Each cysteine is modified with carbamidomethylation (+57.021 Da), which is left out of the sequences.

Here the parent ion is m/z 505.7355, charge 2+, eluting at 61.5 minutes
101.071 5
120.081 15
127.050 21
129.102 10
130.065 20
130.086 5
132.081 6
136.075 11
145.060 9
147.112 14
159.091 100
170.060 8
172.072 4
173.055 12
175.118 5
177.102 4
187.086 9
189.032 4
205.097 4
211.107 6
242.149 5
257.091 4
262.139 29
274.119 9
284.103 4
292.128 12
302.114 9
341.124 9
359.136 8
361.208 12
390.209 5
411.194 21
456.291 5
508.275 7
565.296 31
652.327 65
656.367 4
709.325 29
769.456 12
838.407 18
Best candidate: GDWSGFVDK
Match confidence: high, 90%
PTMs: none
Formula: C46H63N11O15
Matched intensity: 71%
Backbone bonds with an ion: 7 of 8
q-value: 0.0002
Order not fixed by the main ion series: G1-D2
Ions assigned: y1 at 147.11, y2 at 262.14, y3 at 361.21, y4 at 508.28, y5 at 565.30, y6 at 652.33, y7 at 838.41, b2 at 173.06, b3 at 359.14, y1-H2O at 129.10, y1-NH3 at 130.09, y7-NH3^2 at 411.19, b3-H2O at 341.12, a2 at 145.06, int. GF-CO at 177.10, int. GF at 205.10, int. WS at 274.12, int. SGF at 292.13, int. DW at 302.11, immonium F at 120.08, immonium W at 159.09

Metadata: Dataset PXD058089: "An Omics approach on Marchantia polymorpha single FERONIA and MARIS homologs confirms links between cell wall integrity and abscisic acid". Taxonomy: Marchantia polymorpha. Sample conditions: run type: fraction series; material: thallus with rhizoids; pooled conditions: Tak-1, Tak-2, Mpfer-1, Mpmri-1; extract: strong cation exchange fractionation; fraction: SCX fraction 7. Proteolysis was carried out with trypsin. The peptide ions were fragmented by HCD; the mass spectrometer was Q Exactive Plus.